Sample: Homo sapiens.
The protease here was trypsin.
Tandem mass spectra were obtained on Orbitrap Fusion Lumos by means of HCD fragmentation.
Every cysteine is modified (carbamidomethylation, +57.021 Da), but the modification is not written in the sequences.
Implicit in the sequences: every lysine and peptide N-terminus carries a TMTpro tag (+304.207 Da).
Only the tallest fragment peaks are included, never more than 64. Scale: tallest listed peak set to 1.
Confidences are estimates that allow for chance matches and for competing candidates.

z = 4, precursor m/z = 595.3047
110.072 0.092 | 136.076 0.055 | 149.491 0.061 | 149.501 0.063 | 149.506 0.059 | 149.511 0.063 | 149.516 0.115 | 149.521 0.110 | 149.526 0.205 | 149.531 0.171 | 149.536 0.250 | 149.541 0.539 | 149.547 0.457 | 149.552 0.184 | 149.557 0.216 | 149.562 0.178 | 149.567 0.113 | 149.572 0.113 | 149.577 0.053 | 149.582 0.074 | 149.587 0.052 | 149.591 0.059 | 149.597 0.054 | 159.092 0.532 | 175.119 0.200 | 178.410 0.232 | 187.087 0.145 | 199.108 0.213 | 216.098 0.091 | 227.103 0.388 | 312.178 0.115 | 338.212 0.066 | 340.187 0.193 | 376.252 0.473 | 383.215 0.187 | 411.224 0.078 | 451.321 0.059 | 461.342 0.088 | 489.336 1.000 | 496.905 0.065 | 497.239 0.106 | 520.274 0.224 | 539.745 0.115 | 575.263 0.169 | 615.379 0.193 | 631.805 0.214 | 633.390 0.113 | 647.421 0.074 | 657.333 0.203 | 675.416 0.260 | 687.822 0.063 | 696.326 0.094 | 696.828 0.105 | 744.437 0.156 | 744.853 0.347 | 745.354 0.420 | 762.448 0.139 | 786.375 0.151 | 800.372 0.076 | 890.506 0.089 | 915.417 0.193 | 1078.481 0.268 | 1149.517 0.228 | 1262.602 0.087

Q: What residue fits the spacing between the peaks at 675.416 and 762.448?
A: Delta = 87.032; match: serine (S) (residue mass 87.032).

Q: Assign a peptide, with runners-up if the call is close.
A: AIWSQPELAYEEHHAHR
ID confidence: 99%

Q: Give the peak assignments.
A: y1 (175.119), y2 (312.178), y3 (383.215), y4 (520.274), y5 (657.333), y6 (786.375), y7 (915.417), y8 (1078.481), y8(2+) (539.745), y9 (1149.517), y9(2+) (575.263), y10 (1262.602), y10(2+) (631.805), y11(2+) (696.326), y12(2+) (744.853), y12(3+) (496.905), b1 (376.252), b2 (489.336), b3 (675.416), b4 (762.448), b5 (890.506), y13-17(2+) (800.372), b4-18 (744.437), a2 (461.342), a3 (647.421), PE-28 internal (199.108), SQ internal (216.098), PE internal (227.103), PEL internal (340.187), PELA internal (411.224), immonium H (110.072), immonium Y (136.076), immonium W (159.092), y12(3+) M+1 (497.239), y11(2+) M+1 (696.828), y12(2+) M+1 (745.354)